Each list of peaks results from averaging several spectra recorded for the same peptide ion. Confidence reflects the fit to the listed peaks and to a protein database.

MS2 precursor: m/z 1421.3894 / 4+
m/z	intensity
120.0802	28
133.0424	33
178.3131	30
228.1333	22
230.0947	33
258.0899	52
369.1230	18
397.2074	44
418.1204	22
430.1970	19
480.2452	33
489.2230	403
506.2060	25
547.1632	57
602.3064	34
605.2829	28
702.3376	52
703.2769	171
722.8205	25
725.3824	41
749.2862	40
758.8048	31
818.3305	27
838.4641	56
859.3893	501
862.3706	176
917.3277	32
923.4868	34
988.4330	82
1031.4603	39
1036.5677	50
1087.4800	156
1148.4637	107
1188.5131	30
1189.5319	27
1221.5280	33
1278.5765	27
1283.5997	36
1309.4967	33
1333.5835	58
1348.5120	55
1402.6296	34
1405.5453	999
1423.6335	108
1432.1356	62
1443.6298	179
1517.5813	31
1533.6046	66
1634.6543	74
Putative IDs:
1. C[Carbamidomethyl]PPPC[Carbamidomethyl]HIPQPC[Carbamidomethyl]VPTC[Carbamidomethyl]FLLNSC[Carbamidomethyl]QPTPGLETLNLTTFTQPC[Carbamidomethyl]C[Carbamidomethyl]EPC[Carbamidomethyl]LPRGC[Carbamidomethyl] (0.90)
Mods: carbamidomethylation on C1, carbamidomethylation on C5, carbamidomethylation on C11, carbamidomethylation on C15, carbamidomethylation on C21, carbamidomethylation on C39, carbamidomethylation on C40, carbamidomethylation on C43 and carbamidomethylation on C48; Theoretical neutral mass: 5681.5283 Da; Backbone bonds with an ion: 14 of 47; Order not fixed by the main ion series: C1-P2, P3-H6, P8-Q9, P10-V12, P13-L17, L18-F35, P38-C39, P42-C43, P45-C48
Matched peaks:
- 1405.5453: y(11)+
- 859.3893: y(7)+
- 489.2230: y(4)+
- 1443.6298: b(12)+
- 862.3706: b(7)+
- 703.2769: y(11)++
- 1087.4800: b(9)+
- 1148.4637: y(9)+
- 988.4330: y(8)+
- 1634.6543: y(13)+
- 1533.6046: y(12)+
- 547.1632: internal PC[Carbamidomethyl]C[Carbamidomethyl]E
- 258.0899: b(2)+
- 702.3376: internal PPPC[Carbamidomethyl]HI
- 397.2074: internal PGLE
- 749.2862: b(6)+
- 1031.4603: b(17)++
- 602.3064: y(5)+
- 1402.6296: y(24)-NH3++
- 133.0424: a(1)+
- 230.0947: a(2)+
- 605.2829: internal PPC[Carbamidomethyl]HI
- 120.0802: immonium F
- 506.2060: internal PTC[Carbamidomethyl]F
- 228.1333: internal LN
- 418.1204: internal PC[Carbamidomethyl]C[Carbamidomethyl]
- 430.1970: y(7)++

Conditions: Derived from Homo sapiens. How were the ions fragmented? By HCD.